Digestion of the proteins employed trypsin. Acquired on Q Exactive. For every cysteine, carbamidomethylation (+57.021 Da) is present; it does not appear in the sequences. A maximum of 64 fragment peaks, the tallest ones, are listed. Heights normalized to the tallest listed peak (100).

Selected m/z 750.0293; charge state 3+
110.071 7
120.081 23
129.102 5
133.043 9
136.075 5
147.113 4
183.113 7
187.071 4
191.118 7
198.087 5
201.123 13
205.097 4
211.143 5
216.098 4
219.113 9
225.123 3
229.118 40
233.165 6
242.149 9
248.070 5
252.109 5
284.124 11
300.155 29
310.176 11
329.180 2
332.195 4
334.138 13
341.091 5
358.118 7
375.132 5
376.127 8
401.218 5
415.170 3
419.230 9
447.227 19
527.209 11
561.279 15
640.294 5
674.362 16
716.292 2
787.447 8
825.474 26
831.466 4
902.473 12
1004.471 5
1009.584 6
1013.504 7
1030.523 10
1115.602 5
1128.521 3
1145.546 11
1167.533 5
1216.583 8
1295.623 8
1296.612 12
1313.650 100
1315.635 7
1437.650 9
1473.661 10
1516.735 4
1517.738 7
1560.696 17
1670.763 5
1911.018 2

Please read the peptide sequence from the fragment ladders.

The precursor has m/z 750.0293 and charge 3+, which gives a neutral mass of 2247.066 Da.

y-ion ladder, read starting at the C-terminus, from H2O plus a proton (19.018):
y1 147.113: +128.095 = K
y2 310.176: +163.063 = Y
y4 561.279: +251.103 = a gap consistent with H + N
y5 674.362: +113.083 = L/I
y6 787.447: +113.085 = L/I
y7 902.473: +115.026 = D
y8 1030.523: +128.050 = Q
y9 1145.546: +115.023 = D
y10 1216.583: +71.037 = A
y11 1313.650: +97.067 = P
y12 1473.661: +160.011 = C(+57.02)
y13 1560.696: +87.035 = S
Subtracting the last y ion from MH+: 687.38 = a gap, not read here

The b-ion series, read from the N-terminus, with a start of 1.007 (one proton):
b2 229.118: +228.111 = a gap consistent with D + L/I, or E + V, or M + P
b3 300.155: +71.037 = A
b4 447.227: +147.072 = F

Given the precursor mass, the b ion at 447.227 and the y ion at 1560.696 break bonds that are 241.16 apart: a gap consistent with L/I + Q

Reading, N- to C-terminus: <gap 228.111>AF<gap 241.16>SCPADQDLL<gap 251.103>YK (unresolved stretches are given as masses). I and L are not distinguished.

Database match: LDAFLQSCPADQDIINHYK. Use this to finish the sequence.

The gap of 228.111 is LD, calculated 228.111.
The gap of 241.16 is LQ, calculated 241.143.
The gap of 251.103 is NH, calculated 251.102.
Calculated mass 2247.063 Da; observed 2247.066 Da.

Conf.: 0.99
Marked peaks:
ion	m/z
imm. H	110.071
imm. F	120.081
y1-H2O	129.102
imm. C(cam)	133.043
imm. Y	136.075
y1	147.113
internal DA	187.071
internal AF-CO	191.118
internal QS-H2O	198.087
a2	201.123
internal QS	216.098
internal AF	219.113
b2	229.118
internal LQ	242.149
internal SC	248.070
internal NH	252.109
internal PAD	284.124
b3	300.155
y2	310.176
internal LQS	329.180
internal AFL	332.195
internal DAF	334.138
internal QSC-H2O	358.118
internal QSC	376.127
internal NHY	415.170
a4	419.230
b4	447.227
internal PADQD	527.209
y4	561.279
internal PADQDI	640.294
y5	674.362
y6	787.447
y7	902.473
y8-NH3	1013.504
y8	1030.523
y9-NH3	1128.521
y9	1145.546
y10	1216.583
y11-H2O	1295.623
y11-NH3	1296.612
y11	1313.650
y12	1473.661
y13	1560.696
b15-NH3	1670.763